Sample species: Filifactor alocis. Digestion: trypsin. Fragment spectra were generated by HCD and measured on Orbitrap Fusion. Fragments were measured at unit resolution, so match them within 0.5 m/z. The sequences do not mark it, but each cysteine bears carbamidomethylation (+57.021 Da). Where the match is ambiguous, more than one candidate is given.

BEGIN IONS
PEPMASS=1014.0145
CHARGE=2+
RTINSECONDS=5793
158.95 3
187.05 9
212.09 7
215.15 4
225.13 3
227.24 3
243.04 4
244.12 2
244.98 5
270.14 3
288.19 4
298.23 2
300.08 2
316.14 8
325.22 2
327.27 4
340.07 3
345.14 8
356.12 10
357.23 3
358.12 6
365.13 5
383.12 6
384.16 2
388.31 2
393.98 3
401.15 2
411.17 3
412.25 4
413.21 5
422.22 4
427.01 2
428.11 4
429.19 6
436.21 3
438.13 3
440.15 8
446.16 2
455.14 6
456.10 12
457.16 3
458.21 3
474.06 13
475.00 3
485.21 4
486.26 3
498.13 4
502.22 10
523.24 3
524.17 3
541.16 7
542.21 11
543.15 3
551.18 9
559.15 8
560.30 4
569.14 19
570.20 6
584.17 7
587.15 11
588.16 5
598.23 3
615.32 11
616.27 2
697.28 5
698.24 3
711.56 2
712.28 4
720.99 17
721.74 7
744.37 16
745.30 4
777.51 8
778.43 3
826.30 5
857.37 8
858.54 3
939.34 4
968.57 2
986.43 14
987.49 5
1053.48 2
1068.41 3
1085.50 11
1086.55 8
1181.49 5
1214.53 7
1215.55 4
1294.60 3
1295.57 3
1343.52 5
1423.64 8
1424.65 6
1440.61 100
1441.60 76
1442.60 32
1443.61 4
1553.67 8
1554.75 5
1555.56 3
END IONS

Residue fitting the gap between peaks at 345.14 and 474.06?
The gap comes to 128.92. The residue that fits is glutamate (E), residue mass 129.04.

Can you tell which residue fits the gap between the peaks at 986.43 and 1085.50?
Peak-to-peak difference 99.07; matches valine (V), residue mass 99.07.

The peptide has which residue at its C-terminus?
K, lysine.

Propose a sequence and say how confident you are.
GTADELPEEVEIELNQLK - 99%

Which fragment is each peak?
y12: 1440.61
y12 13C: 1441.60
b6-H2O: 569.14
y12^2: 720.99
y6: 744.37
y8: 986.43
b5: 474.06
b5-H2O: 456.10
b6: 587.15
y9: 1085.50
y5: 615.32
y4: 502.22
b4: 345.14
y13: 1553.67
y9 13C: 1086.55
y12-NH3: 1423.64
a6: 559.15
y7: 857.37
b3-H2O: 212.09
y10: 1214.53
b6-H2O 13C: 570.20
y12-NH3 13C: 1424.65
y13 13C: 1554.75
y11: 1343.52
y8 13C: 987.49
b6 13C: 588.16
y10 13C: 1215.55
y6 13C: 745.30
y2-NH3: 243.04
y4-NH3: 485.21
b5-H2O 13C: 457.16
b2: 158.95
b5 13C: 475.00
y7 13C: 858.54
y5-NH3: 598.23
a5: 446.16
y5 13C: 616.27

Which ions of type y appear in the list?
y4, y5, y6, y7, y8, y9, y10, y11, y12 and y13.